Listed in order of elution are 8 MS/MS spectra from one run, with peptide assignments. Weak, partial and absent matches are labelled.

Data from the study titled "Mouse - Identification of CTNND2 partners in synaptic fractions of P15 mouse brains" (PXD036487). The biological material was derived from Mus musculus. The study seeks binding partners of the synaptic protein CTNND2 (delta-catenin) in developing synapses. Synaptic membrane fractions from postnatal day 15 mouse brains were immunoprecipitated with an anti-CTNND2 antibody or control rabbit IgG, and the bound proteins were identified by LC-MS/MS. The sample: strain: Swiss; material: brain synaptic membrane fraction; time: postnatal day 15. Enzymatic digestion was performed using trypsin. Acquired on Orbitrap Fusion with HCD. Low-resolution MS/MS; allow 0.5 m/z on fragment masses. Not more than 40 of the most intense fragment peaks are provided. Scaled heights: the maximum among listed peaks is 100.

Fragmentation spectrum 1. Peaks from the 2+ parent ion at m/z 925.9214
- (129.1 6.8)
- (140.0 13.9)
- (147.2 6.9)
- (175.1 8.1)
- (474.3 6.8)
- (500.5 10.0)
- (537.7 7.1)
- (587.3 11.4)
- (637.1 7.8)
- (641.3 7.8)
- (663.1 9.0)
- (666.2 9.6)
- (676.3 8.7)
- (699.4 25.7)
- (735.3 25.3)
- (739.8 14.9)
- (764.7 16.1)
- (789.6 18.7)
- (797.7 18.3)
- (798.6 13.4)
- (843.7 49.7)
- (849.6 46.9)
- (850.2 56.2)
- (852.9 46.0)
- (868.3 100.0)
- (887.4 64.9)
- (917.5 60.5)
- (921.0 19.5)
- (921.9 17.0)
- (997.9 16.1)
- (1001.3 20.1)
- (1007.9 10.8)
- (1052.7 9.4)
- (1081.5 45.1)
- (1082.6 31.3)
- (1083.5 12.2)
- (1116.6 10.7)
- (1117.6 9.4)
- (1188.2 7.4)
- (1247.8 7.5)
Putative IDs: unknown
Precursor neutral mass: 1849.828 Da

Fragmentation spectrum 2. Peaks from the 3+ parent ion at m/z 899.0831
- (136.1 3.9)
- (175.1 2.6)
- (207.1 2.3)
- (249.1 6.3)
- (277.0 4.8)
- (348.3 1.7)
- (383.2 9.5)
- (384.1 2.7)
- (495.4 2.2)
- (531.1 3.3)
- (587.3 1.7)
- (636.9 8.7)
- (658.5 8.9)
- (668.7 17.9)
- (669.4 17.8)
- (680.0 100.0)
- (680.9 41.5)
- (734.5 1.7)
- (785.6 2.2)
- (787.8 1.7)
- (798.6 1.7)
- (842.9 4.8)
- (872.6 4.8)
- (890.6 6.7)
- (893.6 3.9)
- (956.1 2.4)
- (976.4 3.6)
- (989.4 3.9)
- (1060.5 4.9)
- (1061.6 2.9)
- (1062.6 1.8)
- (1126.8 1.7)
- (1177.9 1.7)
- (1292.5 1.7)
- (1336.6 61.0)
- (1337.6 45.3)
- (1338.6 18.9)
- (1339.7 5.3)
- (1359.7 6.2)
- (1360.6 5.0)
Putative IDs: no confident match
Precursor neutral mass: 2694.227 Da

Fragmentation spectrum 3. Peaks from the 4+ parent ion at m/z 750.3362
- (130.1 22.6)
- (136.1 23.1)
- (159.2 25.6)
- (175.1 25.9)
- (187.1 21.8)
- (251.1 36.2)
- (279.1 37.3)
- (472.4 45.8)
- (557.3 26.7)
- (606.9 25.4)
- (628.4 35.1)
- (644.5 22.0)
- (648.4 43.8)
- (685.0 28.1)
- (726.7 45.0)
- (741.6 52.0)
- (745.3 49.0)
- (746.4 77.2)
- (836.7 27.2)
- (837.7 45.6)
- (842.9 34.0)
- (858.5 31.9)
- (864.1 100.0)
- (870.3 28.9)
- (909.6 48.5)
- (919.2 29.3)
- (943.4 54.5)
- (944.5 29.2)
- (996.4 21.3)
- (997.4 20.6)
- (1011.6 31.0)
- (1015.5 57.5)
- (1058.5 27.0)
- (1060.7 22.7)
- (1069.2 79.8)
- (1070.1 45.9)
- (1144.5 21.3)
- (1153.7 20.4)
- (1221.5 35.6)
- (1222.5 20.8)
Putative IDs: unidentified
Precursor neutral mass: 2997.316 Da

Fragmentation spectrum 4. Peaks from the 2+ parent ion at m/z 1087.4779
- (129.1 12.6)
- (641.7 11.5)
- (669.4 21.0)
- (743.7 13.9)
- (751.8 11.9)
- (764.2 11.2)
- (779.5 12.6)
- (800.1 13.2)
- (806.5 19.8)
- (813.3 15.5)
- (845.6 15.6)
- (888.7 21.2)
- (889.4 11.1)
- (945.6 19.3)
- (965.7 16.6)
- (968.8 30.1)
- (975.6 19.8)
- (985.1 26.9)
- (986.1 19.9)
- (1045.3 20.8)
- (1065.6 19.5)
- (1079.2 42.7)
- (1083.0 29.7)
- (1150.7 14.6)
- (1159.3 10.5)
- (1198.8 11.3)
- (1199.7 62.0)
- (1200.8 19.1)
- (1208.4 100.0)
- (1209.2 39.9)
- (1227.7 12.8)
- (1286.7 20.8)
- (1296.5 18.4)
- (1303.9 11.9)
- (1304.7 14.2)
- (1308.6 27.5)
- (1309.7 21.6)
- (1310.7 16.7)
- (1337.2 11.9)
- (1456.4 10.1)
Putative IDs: no reliable match
Precursor neutral mass: 2172.941 Da

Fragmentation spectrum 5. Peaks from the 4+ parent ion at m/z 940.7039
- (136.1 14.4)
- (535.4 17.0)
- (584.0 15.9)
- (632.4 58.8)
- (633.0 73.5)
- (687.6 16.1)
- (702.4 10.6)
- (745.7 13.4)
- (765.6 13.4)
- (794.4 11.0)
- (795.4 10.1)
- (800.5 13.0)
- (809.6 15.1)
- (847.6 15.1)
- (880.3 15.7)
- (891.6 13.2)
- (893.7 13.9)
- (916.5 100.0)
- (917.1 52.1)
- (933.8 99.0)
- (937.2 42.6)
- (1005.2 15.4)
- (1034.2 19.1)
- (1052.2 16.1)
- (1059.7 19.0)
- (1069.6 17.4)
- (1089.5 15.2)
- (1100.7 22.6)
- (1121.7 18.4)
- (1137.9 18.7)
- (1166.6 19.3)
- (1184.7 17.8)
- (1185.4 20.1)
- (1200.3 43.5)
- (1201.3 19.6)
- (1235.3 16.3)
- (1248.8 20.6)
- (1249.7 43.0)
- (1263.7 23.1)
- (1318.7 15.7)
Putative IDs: unknown
Precursor neutral mass: 3758.786 Da

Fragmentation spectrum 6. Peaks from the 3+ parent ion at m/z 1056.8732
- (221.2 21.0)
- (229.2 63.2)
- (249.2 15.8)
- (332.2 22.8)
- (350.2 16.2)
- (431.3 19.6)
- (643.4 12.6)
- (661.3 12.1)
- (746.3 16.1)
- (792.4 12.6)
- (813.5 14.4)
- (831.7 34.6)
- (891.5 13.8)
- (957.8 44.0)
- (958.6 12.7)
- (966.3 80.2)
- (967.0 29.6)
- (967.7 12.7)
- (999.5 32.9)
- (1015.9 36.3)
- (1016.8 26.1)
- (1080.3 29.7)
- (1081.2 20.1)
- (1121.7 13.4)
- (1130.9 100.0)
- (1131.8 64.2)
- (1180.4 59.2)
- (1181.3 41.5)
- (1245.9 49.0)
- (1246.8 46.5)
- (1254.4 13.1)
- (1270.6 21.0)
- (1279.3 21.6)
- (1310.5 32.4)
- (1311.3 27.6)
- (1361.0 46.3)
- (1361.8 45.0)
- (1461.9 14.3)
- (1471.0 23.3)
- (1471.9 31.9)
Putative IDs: no confident match
Precursor neutral mass: 3167.598 Da

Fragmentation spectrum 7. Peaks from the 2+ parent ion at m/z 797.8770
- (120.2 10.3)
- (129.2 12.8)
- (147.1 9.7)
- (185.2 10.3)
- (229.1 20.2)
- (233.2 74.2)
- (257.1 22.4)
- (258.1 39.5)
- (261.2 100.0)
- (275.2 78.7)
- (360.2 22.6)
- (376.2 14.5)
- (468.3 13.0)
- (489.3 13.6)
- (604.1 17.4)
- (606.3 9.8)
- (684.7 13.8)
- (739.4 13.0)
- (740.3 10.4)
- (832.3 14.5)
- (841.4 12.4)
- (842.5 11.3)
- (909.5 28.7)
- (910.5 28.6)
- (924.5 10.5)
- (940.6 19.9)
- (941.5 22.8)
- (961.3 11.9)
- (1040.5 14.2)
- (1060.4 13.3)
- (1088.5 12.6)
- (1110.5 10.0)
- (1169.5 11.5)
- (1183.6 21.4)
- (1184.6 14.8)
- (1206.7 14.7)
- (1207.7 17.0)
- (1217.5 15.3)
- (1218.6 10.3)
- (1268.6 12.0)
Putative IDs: unidentified
Precursor neutral mass: 1593.739 Da

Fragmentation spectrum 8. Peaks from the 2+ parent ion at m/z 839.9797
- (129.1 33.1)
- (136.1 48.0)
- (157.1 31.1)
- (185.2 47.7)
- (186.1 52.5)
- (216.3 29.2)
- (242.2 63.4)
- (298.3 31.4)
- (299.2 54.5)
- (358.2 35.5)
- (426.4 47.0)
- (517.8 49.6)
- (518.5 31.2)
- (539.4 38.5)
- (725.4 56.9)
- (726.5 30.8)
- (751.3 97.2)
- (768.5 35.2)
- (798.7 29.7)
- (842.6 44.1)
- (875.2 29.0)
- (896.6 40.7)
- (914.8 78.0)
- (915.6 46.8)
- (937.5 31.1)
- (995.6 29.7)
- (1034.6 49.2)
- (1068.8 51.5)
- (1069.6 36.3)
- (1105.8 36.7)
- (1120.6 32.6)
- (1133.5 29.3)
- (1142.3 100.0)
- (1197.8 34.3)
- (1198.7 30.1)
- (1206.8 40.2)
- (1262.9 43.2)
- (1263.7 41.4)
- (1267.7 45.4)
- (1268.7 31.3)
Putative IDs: no peptide assigned
Precursor neutral mass: 1677.945 Da